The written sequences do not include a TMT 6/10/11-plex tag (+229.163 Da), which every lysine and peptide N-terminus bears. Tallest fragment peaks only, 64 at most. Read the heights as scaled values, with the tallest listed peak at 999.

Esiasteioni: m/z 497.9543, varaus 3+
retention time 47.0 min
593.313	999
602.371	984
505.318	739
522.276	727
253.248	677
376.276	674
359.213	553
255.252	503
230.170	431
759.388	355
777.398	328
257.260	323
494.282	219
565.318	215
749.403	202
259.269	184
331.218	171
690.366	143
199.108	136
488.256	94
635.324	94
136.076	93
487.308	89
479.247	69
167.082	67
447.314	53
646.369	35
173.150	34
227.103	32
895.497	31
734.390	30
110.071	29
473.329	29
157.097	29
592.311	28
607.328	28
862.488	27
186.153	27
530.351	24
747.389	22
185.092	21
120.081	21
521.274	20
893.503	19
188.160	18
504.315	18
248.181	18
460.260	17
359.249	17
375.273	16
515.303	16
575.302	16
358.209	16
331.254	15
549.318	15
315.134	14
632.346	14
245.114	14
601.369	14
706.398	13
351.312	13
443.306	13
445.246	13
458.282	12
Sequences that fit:
1) EYAPSIPEK, 0.99
PTMs: only the fixed ones | Elemental formula: C63[13C]8H112N12[15N]2O20 | Calculated mass: 1490.8386 Da | Share of listed intensity explained: 73% | Bonds covered: 8 of 8 | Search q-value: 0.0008 | Protein: Malate dehydrogenase (KIW84_063608, A0A9D5A7Y5) | Position in protein: 143-151 | Observed mass: 1490.841 Da
Marked peaks:
376.28  y1 +K
505.32  y2 +E
602.37  y3 +P
359.21  b1 +E
522.28  b2 +Y
593.31  b3 +A
690.37  b4 +P
777.40  b5 +S
359.25  y1-NH3
487.31  y2-H2O
575.30  b3-H2O
759.39  b5-H2O
331.22  a1
494.28  a2
565.32  a3
749.40  a5
157.10  internal-PS-CO
167.08  internal-PS-H2O
185.09  internal-PS
199.11  internal-PE-CO
227.10  internal-PE
136.08  immonium Y
230.17  whole tag

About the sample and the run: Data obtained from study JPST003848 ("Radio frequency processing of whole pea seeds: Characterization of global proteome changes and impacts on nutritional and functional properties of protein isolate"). The sample originates from Lathyrus oleraceus subsp. oleraceus. The sample: material: seed protein isolate. Protein digestion was performed with trypsin. For these measurements the instrument was Q Exactive.